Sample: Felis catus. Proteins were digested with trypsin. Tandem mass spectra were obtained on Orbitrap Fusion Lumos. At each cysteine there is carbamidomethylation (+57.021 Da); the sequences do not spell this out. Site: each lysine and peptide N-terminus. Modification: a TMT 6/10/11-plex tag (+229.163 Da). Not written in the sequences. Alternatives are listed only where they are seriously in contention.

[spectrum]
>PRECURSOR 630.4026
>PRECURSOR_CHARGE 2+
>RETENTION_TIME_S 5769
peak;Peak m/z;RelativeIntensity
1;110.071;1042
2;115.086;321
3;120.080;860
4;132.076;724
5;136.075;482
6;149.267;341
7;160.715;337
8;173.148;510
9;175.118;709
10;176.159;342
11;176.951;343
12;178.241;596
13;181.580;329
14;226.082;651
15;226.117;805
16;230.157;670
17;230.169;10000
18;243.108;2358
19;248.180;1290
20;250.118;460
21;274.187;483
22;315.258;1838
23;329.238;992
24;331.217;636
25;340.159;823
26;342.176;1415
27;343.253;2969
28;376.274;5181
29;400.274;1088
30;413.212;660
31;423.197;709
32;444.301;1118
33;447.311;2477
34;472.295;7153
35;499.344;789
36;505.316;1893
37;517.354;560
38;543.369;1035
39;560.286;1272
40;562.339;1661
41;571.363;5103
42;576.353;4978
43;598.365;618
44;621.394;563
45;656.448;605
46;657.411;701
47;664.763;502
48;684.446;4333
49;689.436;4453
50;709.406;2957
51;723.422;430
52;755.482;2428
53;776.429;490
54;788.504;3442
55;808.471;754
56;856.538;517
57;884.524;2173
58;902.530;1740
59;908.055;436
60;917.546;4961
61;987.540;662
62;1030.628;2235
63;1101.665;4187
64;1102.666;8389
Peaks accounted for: 376.274 y1 +K | 505.316 y2 +E | 576.353 y3 +A | 689.436 y4 +I | 788.504 y5 +V | 917.546 y6 +E | 343.253 b1 +L | 472.295 b2 +E | 571.363 b3 +V | 684.446 b4 +I | 755.482 b5 +A | 884.524 b6 +E | 315.258 a1 | 444.301 a2 | 543.369 a3 | 656.448 a4 | 621.394 precursor-H2O²⁺ | 230.169 cleaved tag
Call: LEVIAEK
Confidence: 0.50
Next best: LEVLAEK (confidence 0.50)
Leucine and isoleucine cannot be told apart here.
Observed mass: 1258.791 Da